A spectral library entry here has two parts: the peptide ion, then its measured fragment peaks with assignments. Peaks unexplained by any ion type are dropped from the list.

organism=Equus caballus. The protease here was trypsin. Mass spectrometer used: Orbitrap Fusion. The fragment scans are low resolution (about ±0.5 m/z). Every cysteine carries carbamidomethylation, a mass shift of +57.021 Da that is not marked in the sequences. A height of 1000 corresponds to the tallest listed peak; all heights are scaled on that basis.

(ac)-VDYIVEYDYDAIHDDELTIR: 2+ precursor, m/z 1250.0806
1867.9 / 250 = y15
1739.8 / 234 = y14 M+1
1738.8 / 362 = y14
1638.8 / 172 = b13
1576.9 / 217 = y13 M+1
1575.8 / 382 = y13
1461.9 / 282 = y12 M+1
1460.7 / 448 = y12
1297.7 / 272 = y11
1202.6 / 193 = b9
1183.6 / 263 = y10 M+1
1182.6 / 595 = y10
1163.0 / 201 = b19(2+)
1122.2 / 376 = y18(2+)
1111.6 / 480 = y9
999.5 / 198 = y8 M+1
998.5 / 1000 = y8
975.2 / 189 = y16-H2O(2+)
870.0 / 198 = y14(2+)
861.4 / 332 = y7
761.4 / 265 = b6
746.4 / 236 = y6
632.4 / 365 = b5
533.3 / 433 = b4
420.2 / 241 = b3
Assignment confidence: 99%

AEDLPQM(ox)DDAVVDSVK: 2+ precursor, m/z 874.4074
1320.6 / 235 = y12 M+1
1319.6 / 364 = y12
1300.6 / 57 = b12
1094.5 / 57 = y10
1031.4 / 29 = b9
947.4 / 40 = y9
865.6 / 180 = p-H2O(2+)
801.5 / 36 = b7
774.2 / 136 = y14(2+)
717.0 / 254 = y13(2+)
660.5 / 1000 = y12(2+)
636.3 / 31 = b6-H2O
547.3 / 67 = y5
448.3 / 75 = y4
429.2 / 60 = b4
401.3 / 81 = a4
316.1 / 53 = b3
Assignment confidence: 99%